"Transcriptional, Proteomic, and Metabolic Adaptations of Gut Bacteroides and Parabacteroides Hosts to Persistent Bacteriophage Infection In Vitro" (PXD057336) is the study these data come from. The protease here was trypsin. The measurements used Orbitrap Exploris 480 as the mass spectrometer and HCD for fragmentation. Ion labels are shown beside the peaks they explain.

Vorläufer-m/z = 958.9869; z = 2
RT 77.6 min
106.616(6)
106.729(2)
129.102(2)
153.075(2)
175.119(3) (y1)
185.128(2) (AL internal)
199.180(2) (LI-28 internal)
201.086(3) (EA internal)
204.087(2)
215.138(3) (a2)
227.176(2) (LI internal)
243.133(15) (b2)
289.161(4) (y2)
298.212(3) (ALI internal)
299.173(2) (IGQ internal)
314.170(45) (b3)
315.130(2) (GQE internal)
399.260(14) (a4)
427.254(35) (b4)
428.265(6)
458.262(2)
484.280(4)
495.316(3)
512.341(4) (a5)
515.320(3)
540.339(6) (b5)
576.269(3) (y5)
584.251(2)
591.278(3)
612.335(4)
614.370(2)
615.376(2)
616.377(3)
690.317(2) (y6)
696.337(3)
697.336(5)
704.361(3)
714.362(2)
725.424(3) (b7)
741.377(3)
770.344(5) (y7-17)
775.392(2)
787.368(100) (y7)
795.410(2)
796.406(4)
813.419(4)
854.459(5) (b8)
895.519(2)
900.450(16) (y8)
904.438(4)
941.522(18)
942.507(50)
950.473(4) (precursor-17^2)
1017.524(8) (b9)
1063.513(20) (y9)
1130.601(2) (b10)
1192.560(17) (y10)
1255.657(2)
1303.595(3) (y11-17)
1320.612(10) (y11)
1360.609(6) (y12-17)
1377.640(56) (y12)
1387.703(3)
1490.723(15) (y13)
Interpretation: IEALIGQEYIPNGTENR - 99%
Elemental formula: C83H133N23O29 | Calculated monoisotopic mass: 1915.9640 Da | Precursor mass error: -2.5 ppm | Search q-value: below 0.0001 | Precursor neutral mass: 1915.959 Da